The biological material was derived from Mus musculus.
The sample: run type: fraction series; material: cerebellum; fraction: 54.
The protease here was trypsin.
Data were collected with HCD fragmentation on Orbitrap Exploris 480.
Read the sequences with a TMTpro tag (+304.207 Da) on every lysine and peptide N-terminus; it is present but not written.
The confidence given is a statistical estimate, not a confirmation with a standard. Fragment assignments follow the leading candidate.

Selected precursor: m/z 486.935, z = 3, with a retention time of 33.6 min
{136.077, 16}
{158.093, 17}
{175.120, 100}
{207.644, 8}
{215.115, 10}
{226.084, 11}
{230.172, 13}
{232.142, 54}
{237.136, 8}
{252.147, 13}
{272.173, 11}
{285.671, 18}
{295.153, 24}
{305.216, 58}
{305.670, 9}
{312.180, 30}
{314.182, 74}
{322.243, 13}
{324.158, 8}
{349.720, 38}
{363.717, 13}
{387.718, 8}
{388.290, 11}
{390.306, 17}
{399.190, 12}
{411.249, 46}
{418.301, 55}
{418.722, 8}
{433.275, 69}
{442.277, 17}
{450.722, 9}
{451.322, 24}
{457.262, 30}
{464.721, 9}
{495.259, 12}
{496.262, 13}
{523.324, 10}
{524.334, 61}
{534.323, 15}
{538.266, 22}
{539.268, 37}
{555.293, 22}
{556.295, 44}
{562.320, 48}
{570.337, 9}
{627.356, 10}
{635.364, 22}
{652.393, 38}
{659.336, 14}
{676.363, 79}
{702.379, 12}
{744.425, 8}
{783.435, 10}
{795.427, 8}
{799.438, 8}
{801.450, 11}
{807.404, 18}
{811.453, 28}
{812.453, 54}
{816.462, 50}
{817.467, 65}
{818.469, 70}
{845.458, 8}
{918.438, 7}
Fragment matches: 158.093 (y1-NH3+), 175.120 (y1+), 295.153 (y2-NH3+), 305.216 (whole tag), 312.180 (y2+), 411.249 (y3+), 433.275 (b1+), 524.334 (y4+), 534.323 (a2+), 562.320 (b2+), 635.364 (y5-NH3+), 652.393 (y5+), 659.336 (b3-NH3+), 676.363 (b3+), 783.435 (y6+), 807.404 (b4+), 918.438 (b5-NH3+)
Proposed peptides: {"QENMQLVHR": "very strong"}
Chemical formula: C55[13C]7H104N18[15N]2O18S